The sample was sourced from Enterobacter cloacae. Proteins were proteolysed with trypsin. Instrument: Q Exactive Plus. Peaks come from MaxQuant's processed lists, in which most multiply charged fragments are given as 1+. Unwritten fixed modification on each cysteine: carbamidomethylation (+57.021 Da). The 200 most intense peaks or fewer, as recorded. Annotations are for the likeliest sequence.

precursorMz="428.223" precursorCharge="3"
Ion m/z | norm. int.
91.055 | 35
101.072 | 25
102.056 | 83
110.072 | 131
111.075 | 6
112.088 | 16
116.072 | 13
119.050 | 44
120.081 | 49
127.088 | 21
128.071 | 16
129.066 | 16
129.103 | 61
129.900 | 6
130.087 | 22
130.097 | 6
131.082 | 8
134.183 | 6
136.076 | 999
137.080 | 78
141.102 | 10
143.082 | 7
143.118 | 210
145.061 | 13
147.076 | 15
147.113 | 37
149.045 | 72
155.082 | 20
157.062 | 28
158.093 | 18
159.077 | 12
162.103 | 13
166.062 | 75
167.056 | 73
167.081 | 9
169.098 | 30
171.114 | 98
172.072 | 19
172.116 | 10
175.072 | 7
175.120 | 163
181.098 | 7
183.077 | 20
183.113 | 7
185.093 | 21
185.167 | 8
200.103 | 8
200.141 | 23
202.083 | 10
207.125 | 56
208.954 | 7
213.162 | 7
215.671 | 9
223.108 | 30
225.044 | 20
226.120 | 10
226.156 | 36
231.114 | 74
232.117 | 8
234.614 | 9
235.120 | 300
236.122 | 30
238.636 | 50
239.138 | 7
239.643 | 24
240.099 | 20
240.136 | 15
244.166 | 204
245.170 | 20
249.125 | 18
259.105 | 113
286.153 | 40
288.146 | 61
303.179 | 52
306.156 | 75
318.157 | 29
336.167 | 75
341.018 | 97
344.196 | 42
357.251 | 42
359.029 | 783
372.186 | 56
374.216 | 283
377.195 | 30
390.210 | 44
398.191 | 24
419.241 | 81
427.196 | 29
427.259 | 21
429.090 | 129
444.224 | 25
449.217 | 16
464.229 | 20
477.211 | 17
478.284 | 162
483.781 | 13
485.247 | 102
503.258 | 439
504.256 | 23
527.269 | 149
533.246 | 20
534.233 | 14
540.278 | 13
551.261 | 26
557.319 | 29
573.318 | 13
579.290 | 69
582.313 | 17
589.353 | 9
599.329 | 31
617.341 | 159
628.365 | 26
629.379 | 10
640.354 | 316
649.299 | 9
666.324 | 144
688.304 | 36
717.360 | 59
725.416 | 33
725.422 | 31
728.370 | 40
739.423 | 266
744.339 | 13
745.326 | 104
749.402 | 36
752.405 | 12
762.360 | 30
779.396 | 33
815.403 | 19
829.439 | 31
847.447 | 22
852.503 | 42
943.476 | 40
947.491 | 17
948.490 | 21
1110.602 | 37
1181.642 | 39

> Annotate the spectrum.
175.120 y(1) | 303.179 y(2) | 374.216 y(3) | 503.258 y(4) | 666.324 y(5) | 390.210 y(6)++ | 947.491 y(8) | 336.167 b(3) | 617.341 b(6) | 158.093 y(1)-NH3 | 286.153 y(2)-NH3 | 485.247 y(4)-H2O | 649.299 y(5)-NH3 | 181.098 b(2)-H2O | 318.157 b(3)-H2O | 599.329 b(6)-H2O | 171.114 a(2) | 306.156 int. HPA | 419.241 int. HPAL | 101.072 Q immonium | 102.056 E immonium | 110.072 H immonium | 112.088 R-NH3 immonium | 136.076 Y immonium | 111.075 H immonium iso1 | 137.080 Y immonium iso1 | 172.116 a(2) iso1

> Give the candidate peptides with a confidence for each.
TPHPALYEAQR (confident)

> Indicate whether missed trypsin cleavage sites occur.
There are none.

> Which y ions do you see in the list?
y1, y2, y3, y4, y5, y6 and y8.